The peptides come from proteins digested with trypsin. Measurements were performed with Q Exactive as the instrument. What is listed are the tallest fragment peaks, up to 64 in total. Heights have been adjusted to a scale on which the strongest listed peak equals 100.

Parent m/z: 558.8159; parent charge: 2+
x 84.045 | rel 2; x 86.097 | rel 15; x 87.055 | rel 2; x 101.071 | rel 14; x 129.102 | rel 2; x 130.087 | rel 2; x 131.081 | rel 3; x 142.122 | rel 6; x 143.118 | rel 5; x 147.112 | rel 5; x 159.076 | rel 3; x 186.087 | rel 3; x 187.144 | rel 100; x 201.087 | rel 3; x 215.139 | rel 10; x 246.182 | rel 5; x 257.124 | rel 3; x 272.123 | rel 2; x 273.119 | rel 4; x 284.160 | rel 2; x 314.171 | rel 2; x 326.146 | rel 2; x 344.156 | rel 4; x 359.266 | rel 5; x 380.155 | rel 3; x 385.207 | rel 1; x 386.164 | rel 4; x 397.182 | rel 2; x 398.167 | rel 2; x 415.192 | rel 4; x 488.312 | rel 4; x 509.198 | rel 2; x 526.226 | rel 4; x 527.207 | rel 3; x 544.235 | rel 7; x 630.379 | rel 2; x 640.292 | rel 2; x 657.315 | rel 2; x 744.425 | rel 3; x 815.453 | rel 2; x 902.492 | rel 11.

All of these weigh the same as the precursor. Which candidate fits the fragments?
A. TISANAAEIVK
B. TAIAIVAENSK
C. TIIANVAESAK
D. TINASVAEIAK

A = TISANAAEIVK.

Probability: 99%
Peak identities:
84.045	E-H2O immonium
86.097	L/I immonium
87.055	N immonium
129.102	y1-H2O
130.087	y1-NH3
131.081	int SA-CO
147.112	y1
159.076	int SA
186.087	int AN
187.144	a2
201.087	int AE
215.139	b2
246.182	y2
257.124	int ANA
272.123	int AAE
273.119	int SAN
284.160	b3-H2O
314.171	int AEI
344.156	int SANA
359.266	y3
385.207	int AAEI
386.164	int NAAE
488.312	y4
630.379	y6
744.425	y7
815.453	y8
902.492	y9